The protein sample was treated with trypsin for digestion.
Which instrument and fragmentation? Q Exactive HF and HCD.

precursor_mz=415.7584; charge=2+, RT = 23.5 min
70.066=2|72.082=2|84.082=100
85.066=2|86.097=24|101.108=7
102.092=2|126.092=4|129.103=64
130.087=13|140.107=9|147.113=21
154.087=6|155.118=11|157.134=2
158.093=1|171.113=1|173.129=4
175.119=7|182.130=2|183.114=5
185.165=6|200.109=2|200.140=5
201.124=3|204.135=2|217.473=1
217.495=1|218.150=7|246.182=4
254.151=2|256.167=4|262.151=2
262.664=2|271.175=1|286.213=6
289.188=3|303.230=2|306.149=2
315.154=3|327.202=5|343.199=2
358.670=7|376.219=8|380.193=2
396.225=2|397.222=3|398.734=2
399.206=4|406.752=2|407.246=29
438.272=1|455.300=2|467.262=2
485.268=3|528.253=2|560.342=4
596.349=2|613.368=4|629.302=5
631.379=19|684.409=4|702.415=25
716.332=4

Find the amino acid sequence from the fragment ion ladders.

The 2+ precursor at m/z 415.7584 corresponds to a neutral mass of 829.502 Da.

y ions read from the C-terminal end; the starting point is water plus a proton (19.018):
y1 147.113: +128.095 = K
y2 218.150: +71.037 = A
y(n) 560.342: +342.192 = a gap consistent with R + W
y(n) 631.379: +71.037 = A
y(n) 702.415: +71.036 = A
Final y -> MH+: 128.09 = K

b series, N-terminal end first, starting from the mass of a proton (1.007):
b2 200.140: +199.133 = a gap consistent with A + K
b3 271.175: +71.035 = A
b(n) 613.368: +342.193 = a gap consistent with R + W
b(n) 684.409: +71.041 = A
Between the last b ion and the whole peptide (MH+ - H2O): 128.09 = K

The steps fix KAA[gap 342.193]AK, where a mass stands for residues that they leave open.

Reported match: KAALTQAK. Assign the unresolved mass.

LTQ weighs 342.190, for the gap of 342.193.
Calculated mass 829.502 Da; observed 829.502 Da.

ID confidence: confident, 98%
What each peak is:
- 84.08: imm K-NH3
- 129.10: y1-H2O
- 407.25: p-NH3++
- 702.42: y7
- 86.10: imm L/I
- 147.11: y1
- 631.38: y6
- 130.09: y1-NH3
- 218.15: y2
- 101.11: a1
- 183.11: b2-NH3
- 200.14: b2
- 613.37: b6
- 684.41: b7
- 256.17: int(AAL)
- 560.34: y5
- 201.12: y2-NH3
- 343.20: y7-NH3++
- 406.75: p-H2O++
- 254.15: b3-NH3
- 182.13: b2-H2O
- 271.18: b3